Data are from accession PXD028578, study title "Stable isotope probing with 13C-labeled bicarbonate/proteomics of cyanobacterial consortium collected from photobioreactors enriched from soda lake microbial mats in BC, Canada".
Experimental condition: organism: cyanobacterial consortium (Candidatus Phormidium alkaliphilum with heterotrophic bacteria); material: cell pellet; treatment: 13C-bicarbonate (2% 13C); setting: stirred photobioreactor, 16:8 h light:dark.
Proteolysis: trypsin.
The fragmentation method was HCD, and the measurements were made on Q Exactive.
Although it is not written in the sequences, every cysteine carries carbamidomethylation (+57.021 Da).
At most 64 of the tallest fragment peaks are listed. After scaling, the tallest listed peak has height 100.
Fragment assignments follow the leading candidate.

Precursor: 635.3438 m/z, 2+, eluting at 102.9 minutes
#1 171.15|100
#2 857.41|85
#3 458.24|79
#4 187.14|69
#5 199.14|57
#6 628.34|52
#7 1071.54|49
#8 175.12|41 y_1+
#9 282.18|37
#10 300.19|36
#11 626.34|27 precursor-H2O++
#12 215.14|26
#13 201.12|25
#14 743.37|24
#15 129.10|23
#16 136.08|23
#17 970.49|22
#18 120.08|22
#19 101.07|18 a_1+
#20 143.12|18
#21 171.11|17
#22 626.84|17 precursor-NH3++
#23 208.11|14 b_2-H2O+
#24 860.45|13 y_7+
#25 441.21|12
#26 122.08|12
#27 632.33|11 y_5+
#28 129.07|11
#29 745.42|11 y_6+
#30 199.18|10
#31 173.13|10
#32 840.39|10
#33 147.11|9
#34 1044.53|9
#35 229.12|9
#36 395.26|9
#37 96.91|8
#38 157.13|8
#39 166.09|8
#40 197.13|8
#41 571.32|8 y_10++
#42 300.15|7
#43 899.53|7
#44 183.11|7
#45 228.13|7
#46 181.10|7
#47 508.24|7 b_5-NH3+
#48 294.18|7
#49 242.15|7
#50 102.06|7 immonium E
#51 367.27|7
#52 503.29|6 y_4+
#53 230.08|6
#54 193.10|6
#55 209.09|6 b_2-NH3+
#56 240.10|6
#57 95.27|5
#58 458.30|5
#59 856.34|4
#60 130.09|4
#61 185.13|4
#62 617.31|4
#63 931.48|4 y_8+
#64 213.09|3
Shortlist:
1) QPLADIEVQTR | secure, 99%
Mods: none; Elemental formula: C54H92N16O19; Precursor error: +0.5 ppm; Intensity explained: 16%; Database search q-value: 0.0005